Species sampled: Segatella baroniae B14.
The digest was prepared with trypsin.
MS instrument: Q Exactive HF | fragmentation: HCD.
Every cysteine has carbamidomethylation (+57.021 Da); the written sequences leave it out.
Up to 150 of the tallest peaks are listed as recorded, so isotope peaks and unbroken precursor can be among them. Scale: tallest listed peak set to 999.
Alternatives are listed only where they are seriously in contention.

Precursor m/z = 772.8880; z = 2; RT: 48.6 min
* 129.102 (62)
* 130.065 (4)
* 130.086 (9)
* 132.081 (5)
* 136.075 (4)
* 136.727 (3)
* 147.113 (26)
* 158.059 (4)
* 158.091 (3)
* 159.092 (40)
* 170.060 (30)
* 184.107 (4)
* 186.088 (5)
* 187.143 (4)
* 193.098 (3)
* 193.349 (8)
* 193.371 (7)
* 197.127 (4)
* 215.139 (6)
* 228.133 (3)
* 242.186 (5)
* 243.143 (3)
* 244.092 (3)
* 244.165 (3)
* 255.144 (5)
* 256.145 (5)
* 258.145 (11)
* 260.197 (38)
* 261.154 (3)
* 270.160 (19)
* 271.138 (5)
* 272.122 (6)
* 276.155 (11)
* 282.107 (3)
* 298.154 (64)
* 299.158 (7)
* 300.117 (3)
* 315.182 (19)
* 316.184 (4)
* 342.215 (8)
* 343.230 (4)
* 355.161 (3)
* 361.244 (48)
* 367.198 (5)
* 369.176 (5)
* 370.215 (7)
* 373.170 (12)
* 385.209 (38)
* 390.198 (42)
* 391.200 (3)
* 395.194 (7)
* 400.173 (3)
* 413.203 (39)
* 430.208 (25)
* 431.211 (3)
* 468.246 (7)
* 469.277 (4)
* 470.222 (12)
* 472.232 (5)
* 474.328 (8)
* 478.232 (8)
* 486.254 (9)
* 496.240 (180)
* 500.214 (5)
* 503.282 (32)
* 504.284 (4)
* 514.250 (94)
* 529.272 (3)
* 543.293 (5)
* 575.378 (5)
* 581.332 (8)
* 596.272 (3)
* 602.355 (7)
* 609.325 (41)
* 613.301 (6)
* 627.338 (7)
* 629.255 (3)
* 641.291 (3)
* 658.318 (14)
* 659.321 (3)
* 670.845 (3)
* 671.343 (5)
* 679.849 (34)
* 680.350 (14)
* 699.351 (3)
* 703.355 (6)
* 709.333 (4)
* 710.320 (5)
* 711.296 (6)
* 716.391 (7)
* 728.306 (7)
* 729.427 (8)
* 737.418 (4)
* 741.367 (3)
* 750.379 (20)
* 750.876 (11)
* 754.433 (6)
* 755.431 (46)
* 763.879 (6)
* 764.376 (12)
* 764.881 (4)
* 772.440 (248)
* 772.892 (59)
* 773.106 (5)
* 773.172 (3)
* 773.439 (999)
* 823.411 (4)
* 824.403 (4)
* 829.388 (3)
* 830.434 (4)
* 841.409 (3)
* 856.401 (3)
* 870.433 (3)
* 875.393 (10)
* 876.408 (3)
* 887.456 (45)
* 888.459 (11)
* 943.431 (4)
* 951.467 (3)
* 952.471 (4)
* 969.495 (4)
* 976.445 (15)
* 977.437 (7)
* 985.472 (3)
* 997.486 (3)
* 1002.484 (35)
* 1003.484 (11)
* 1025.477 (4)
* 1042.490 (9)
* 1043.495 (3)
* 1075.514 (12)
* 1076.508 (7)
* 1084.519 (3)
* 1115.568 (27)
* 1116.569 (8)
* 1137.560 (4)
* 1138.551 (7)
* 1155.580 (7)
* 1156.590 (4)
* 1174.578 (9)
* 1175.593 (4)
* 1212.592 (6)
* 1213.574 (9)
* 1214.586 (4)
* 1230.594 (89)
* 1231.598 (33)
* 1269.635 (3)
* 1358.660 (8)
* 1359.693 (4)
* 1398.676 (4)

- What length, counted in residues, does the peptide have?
  The peptide is 13 residues long.

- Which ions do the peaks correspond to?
  129.102 -> y1-H2O; 130.086 -> y1-NH3; 147.113 -> y1; 159.092 -> immonium W; 258.145 -> y2-H2O; 276.155 -> y2; 298.154 -> b2-NH3; 299.158 -> b2-NH3 M+1; 315.182 -> b2; 316.184 -> b2 M+1; 373.170 -> y3-NH3; 390.198 -> y3; 391.200 -> y3 M+1; 430.208 -> b3; 431.211 -> b3 M+1; 486.254 -> y4-NH3; 503.282 -> y4; 504.284 -> y4 M+1; 543.293 -> b4; 602.355 -> y5; 641.291 -> b5-NH3; 658.318 -> b5; 659.321 -> b5 M+1; 670.845 -> y12-H2O++; 671.343 -> y12-H2O++ M+1; 679.849 -> y12++; 680.350 -> y12++ M+1; 716.391 -> y6; 763.879 -> p-H2O++; 764.376 -> p-NH3++; 764.881 -> p-NH3++ M+1; 772.892 -> p++; 829.388 -> b7; 830.434 -> y7; 870.433 -> y8-NH3; 887.456 -> y8; 888.459 -> y8 M+1; 943.431 -> b8; 1002.484 -> y9; 1003.484 -> y9 M+1; 1025.477 -> b9-NH3; 1042.490 -> b9; 1043.495 -> b9 M+1; 1115.568 -> y10; 1116.569 -> y10 M+1; 1137.560 -> b10-H2O; 1138.551 -> b10-NH3; 1155.580 -> b10; 1156.590 -> b10 M+1; 1212.592 -> y11-H2O; 1213.574 -> y11-NH3; 1214.586 -> y11-NH3 M+1; 1230.594 -> y11; 1231.598 -> y11 M+1; 1398.676 -> b12

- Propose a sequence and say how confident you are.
  WKDLDGNNVINEK
Estimated confidence: high
Close rivals: none

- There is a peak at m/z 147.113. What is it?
  The identity of the m/z 147.113 peak is y1: the last residue (K), charge 1+.

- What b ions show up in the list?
  b2, b3, b4, b5, b7, b8, b9, b10 and b12.

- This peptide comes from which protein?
  TonB-dependent outer membrane receptor (PBR_2400, D8DUK7), residues 842 to 854.

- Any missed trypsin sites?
  1, located after K2.